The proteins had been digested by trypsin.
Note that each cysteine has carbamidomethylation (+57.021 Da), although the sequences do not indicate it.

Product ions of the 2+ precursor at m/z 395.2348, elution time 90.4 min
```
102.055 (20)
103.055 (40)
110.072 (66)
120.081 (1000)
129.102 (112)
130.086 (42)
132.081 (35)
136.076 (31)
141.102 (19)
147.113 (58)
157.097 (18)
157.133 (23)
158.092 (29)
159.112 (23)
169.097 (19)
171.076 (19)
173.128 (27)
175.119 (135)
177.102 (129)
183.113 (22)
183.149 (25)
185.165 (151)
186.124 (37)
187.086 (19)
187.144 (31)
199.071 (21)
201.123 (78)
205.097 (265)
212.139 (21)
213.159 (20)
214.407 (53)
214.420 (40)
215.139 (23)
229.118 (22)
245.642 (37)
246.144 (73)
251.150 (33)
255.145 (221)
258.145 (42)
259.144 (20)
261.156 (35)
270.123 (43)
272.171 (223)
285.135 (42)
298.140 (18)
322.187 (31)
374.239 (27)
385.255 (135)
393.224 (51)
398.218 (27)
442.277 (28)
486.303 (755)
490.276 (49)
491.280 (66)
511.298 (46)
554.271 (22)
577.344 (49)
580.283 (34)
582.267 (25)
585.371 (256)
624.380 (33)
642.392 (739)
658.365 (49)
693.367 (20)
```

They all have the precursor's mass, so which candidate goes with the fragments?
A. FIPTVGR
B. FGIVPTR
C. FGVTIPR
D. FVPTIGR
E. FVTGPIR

Answer: C
Matches among the b and y ions: 3 for A, 4 for B, 7 for C, 3 for D and 5 for E.

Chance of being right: 0.99
Peak assignments: {"y1": 175.119, "y2": 272.171, "y3": 385.255, "y4": 486.303, "y5": 585.371, "y6": 642.392, "b2": 205.097, "y1-NH3": 158.092, "y2-NH3": 255.145, "y6-H2O": 624.380, "b2-H2O": 187.086, "a2": 177.102, "internal GV-CO": 129.102, "internal GV": 157.097, "internal VT-CO": 173.128, "internal VT-H2O": 183.113, "internal TI-CO": 187.144, "internal VT": 201.123, "internal TI": 215.139, "internal GVT": 258.145, "immonium F": 120.081}